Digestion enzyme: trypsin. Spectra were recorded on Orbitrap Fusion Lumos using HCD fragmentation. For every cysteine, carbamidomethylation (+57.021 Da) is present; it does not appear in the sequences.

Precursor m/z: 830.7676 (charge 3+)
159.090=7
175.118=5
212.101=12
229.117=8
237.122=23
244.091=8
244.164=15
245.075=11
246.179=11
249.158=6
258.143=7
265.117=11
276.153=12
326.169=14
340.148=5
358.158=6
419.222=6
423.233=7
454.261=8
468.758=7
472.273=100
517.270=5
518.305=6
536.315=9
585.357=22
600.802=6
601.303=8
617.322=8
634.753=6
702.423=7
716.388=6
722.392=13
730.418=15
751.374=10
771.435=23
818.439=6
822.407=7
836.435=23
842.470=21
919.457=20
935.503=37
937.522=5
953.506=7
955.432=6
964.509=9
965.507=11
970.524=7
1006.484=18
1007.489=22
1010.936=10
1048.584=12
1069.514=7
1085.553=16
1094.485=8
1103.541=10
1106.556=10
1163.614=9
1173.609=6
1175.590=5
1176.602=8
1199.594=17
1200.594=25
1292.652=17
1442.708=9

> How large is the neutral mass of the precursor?
Result 2489.281 Da; calc: (m/z − 1.00728) × 3.

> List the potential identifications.
AIHTLWNVLDELDQAWLPVEK
Chance of being right: 99%

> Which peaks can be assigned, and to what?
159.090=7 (immonium W)
175.118=5 (?)
212.101=12 (?)
229.117=8 (int LD)
237.122=23 (?)
244.091=8 (int DQ)
244.164=15 (?)
245.075=11 (int DE)
246.179=11 (?)
249.158=6 (?)
258.143=7 (y2-H2O)
265.117=11 (?)
276.153=12 (y2)
326.169=14 (int PVE)
340.148=5 (int LDE-H2O)
358.158=6 (int LDE)
419.222=6 (?)
423.233=7 (b4)
454.261=8 (y4-H2O)
468.758=7 (?)
472.273=100 (y4)
517.270=5 (?)
518.305=6 (b5-H2O)
536.315=9 (b5)
585.357=22 (y5)
600.802=6 (?)
601.303=8 (?)
617.322=8 (?)
634.753=6 (?)
702.423=7 (?)
716.388=6 (?)
722.392=13 (b6)
730.418=15 (?)
751.374=10 (?)
771.435=23 (y6)
818.439=6 (?)
822.407=7 (?)
836.435=23 (b7)
842.470=21 (y7)
919.457=20 (?)
935.503=37 (b8)
937.522=5 (?)
953.506=7 (y8-NH3)
955.432=6 (?)
964.509=9 (?)
965.507=11 (?)
970.524=7 (y8)
1006.484=18 (?)
1007.489=22 (?)
1010.936=10 (?)
1048.584=12 (b9)
1069.514=7 (?)
1085.553=16 (y9)
1094.485=8 (?)
1103.541=10 (?)
1106.556=10 (?)
1163.614=9 (b10)
1173.609=6 (?)
1175.590=5 (?)
1176.602=8 (?)
1199.594=17 (?)
1200.594=25 (?)
1292.652=17 (b11)
1442.708=9 (y12)

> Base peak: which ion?
The peak at m/z 472.273 comes from y4, that is, the last 4 residues (PVEK), charge 1+.

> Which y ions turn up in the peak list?
y2, y4, y5, y6, y7, y8, y9 and y12.

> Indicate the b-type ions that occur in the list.
b4, b5, b6, b7, b8, b9, b10 and b11.

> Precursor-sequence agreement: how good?
By calculation the m/z is 830.7724, which means an error of -5.8 ppm.